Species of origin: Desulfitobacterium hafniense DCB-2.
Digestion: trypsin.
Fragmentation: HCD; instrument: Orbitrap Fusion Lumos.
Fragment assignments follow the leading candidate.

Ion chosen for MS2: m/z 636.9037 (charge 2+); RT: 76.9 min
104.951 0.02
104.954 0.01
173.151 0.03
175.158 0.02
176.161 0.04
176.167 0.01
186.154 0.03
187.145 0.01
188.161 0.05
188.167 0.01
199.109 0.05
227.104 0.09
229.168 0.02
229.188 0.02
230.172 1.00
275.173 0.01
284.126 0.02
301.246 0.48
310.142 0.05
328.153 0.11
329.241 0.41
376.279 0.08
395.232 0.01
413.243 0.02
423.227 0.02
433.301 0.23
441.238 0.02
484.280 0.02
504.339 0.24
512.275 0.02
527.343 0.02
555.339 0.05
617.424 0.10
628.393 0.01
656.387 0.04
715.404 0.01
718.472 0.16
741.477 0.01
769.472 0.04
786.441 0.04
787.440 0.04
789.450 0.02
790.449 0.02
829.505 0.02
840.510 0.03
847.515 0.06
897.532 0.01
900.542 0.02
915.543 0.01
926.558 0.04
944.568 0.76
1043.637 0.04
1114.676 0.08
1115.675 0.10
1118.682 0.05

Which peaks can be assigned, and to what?
int(PE-CO) at 199.109, int(PE) at 227.104, cleaved tag at 230.172, a1 at 301.246, int(PET-H2O) at 310.142, int(PET) at 328.153, b1 at 329.241, y1 at 376.279, y2 at 433.301, int(PETL) at 441.238, y3 at 504.339, int(PETLA) at 512.275, a3 at 527.343, b3 at 555.339, y4 at 617.424, precursor-NH3 2+ at 628.393, b4 at 656.387, y5 at 718.472, a5 at 741.477, b5 at 769.472, y6-H2O at 829.505, b6 at 840.510, y6 at 847.515, b7 at 897.532, y7-H2O at 926.558, y7 at 944.568

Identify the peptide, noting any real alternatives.
[TMT6plex]-VPETLAGK[TMT6plex], 0.99

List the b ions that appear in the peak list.
b1, b3, b4, b5, b6 and b7.

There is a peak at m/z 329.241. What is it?
What appears at m/z 329.241 is b1, namely the first residue (V), charge 1+.

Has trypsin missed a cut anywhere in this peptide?
No missed sites.